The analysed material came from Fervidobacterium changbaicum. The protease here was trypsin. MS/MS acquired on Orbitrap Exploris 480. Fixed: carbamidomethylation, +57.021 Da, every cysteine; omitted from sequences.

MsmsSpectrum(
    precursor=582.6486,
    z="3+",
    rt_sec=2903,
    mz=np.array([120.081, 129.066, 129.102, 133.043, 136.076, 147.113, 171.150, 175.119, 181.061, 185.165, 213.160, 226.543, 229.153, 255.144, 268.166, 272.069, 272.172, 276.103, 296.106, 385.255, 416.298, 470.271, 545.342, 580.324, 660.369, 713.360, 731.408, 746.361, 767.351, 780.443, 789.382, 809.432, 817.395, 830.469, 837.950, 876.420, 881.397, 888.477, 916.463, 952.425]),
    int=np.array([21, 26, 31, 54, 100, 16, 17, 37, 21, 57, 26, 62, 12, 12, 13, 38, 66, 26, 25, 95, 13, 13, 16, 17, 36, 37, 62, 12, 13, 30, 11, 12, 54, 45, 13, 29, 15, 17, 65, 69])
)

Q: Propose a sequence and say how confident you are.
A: AGEAGRGFAVVADEIRK
Match confidence: 0.99

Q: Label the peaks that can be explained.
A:
147.113,y1
416.298,y3
545.342,y4
660.369,y5
731.408,y6
830.469,y7
809.432,y15++
837.950,y16++
129.066,b2
746.361,b8
817.395,b9
916.463,b10
129.102,y1-H2O
713.360,b15-H2O++
120.081,imm(F)

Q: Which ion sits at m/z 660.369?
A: The m/z 660.369 peak is y5, meaning the last 5 residues (DEIRK), charge 1+.